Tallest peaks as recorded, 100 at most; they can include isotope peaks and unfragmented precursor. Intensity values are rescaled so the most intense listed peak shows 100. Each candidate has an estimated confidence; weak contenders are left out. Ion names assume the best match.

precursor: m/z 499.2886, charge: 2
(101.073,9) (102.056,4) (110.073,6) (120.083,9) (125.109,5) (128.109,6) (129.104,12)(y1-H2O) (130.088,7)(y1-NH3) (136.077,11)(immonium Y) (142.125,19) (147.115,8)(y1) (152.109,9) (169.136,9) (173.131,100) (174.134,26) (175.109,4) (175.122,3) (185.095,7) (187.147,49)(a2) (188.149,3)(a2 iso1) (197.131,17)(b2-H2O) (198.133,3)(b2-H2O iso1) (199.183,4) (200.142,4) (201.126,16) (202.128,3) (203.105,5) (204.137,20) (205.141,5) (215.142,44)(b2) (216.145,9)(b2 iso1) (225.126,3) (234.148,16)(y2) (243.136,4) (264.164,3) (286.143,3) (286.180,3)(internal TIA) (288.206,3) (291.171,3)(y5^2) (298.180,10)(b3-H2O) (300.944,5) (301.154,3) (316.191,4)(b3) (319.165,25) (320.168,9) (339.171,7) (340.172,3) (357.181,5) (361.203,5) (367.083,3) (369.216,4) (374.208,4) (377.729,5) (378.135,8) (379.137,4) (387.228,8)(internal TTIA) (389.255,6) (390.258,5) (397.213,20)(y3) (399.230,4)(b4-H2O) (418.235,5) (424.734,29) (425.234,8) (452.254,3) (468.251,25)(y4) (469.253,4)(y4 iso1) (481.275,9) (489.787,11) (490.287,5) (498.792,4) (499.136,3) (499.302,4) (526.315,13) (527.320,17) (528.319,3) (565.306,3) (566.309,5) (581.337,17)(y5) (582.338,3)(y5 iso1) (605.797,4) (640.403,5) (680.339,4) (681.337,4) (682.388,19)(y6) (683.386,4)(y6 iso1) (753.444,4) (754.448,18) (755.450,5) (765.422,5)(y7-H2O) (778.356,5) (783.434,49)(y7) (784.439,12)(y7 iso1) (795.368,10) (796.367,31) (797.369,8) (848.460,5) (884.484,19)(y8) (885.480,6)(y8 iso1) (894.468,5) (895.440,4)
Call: LTTTIAYSK
Confidence in the match: confident
Lower-ranked matches: none
Modified residues: none
Elemental formula: C45H76N10O15
Matched intensity: 39%
Backbone bonds with an ion: 8 of 8
Order not fixed by the main ion series: none

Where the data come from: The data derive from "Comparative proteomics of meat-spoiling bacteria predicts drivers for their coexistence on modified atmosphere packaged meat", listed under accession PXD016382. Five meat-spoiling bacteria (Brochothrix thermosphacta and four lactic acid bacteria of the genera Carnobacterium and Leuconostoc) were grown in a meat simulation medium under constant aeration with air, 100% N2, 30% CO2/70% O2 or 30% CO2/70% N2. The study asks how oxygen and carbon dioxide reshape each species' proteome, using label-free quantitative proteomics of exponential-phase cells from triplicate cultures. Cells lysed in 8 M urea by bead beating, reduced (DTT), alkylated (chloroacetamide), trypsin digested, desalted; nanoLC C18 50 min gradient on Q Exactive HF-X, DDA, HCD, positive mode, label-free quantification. The sample: material: bacterial cells; medium: meat simulation medium; time: exponential growth phase. Proteins were proteolysed with trypsin. The spectra come from Q Exactive HF-X, and fragmentation was by HCD.